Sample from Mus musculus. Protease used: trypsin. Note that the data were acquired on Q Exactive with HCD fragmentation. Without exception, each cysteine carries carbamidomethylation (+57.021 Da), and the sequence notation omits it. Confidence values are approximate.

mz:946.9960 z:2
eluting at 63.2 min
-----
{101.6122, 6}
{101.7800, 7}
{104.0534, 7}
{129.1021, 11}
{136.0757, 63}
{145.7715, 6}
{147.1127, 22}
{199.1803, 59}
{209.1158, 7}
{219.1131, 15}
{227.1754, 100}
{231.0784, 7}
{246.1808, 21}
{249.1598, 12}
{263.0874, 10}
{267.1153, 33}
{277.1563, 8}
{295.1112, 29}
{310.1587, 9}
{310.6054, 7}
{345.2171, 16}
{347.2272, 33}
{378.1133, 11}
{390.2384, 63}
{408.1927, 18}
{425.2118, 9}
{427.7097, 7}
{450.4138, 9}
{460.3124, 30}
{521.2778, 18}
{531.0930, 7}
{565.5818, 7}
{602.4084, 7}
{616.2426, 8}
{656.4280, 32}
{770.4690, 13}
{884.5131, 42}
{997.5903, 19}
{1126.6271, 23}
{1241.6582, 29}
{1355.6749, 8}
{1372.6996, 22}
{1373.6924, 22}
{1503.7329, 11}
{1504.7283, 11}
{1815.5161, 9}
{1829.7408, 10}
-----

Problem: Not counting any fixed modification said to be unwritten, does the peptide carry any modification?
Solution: No, there is none to report.

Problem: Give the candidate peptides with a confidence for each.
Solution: ILYMMDEINNPVLTVK, near certain, 99%

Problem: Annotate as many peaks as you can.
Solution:
104.0534: immonium M
129.1021: y1-H2O
136.0757: immonium Y
147.1127: y1
199.1803: a2
227.1754: b2
246.1808: y2
263.0874: int. MM
267.1153: int. YM-CO
295.1112: int. YM
347.2272: y3
378.1133: int. MMD
390.2384: b3
408.1927: int. LYM
425.2118: int. NNPV
460.3124: y4
521.2778: b4
656.4280: y6
770.4690: y7
884.5131: y8
997.5903: y9
1126.6271: y10
1241.6582: y11
1355.6749: y12-NH3
1372.6996: y12
1373.6924: y12 iso1
1503.7329: y13
1504.7283: y13 iso1

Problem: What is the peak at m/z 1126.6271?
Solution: mz=1126.6271; ion=y10; description=the last 10 residues (EINNPVLTVK), charge 1+

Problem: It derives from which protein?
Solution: Cytochrome c oxidase subunit 2 (Mtco2, P00405), residues 83 to 98; number of other genes with the same peptide: 1.